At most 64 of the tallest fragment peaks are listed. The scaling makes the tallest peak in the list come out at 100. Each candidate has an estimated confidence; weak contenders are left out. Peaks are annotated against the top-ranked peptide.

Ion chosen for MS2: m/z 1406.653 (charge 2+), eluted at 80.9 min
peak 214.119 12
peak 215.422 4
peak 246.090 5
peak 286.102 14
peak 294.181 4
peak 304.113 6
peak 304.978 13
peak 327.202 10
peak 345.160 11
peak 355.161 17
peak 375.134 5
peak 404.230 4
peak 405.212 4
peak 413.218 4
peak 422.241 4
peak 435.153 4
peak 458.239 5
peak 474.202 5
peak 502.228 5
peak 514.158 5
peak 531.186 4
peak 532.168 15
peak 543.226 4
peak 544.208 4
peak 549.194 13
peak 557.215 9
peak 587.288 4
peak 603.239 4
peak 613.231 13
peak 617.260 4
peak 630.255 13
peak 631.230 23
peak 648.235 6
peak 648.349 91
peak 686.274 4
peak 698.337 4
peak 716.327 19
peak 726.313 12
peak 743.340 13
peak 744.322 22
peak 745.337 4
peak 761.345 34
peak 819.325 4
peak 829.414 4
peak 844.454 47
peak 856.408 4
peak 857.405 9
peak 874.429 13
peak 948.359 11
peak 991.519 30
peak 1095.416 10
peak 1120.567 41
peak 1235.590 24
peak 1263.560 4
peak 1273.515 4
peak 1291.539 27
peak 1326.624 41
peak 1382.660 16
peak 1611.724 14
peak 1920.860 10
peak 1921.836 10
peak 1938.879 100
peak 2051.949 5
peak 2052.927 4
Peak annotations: 294.181 -> y2, 422.241 -> y3, 844.454 -> y7, 991.519 -> y8, 1120.567 -> y9, 1235.590 -> y10, 1382.660 -> y11, 1611.724 -> y14, 1938.879 -> y17, 2051.949 -> y18, 304.113 -> b3, 435.153 -> b4, 549.194 -> b5, 761.345 -> b7, 874.429 -> b8, 404.230 -> y3-H2O, 405.212 -> y3-NH3, 1920.860 -> y17-H2O, 1921.836 -> y17-NH3, 286.102 -> b3-H2O, 531.186 -> b5-H2O, 532.168 -> b5-NH3, 630.255 -> b6-H2O, 631.230 -> b6-NH3, 743.340 -> b7-H2O, 744.322 -> b7-NH3, 856.408 -> b8-H2O, 857.405 -> b8-NH3, 214.119 -> internal NV, 246.090 -> internal MN, 327.202 -> internal NVL, 345.160 -> internal MNV, 355.161 -> internal PEQ, 375.134 -> internal EMN, 458.239 -> internal MNVL, 474.202 -> internal EMNV, 502.228 -> internal PEQF, 557.215 -> internal PTEGGD
Top candidate: SSEMNVLIPTEGGDFN(deam)EFPVPEQFK
Estimated probability: 99%
Other contenders: none
Mods: deamidation on N16; Elemental formula: C126H186N28O43S; Source protein: Adenylyl cyclase-associated protein 1 (Cap1, P40124); Observed mass: 2811.291 Da; Order not shown by the fragments: S1-E3, V6-L7, P9-E11, G12-D14, P19-E22, F24-K25

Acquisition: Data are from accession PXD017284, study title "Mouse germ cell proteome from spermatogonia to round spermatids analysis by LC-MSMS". The sample was prepared from Mus musculus. Sample conditions: material: male germ cells; time: round spermatids; fraction: fraction 1. Digestion protease: trypsin. Fragmentation was carried out by HCD, with Q Exactive HF as the instrument.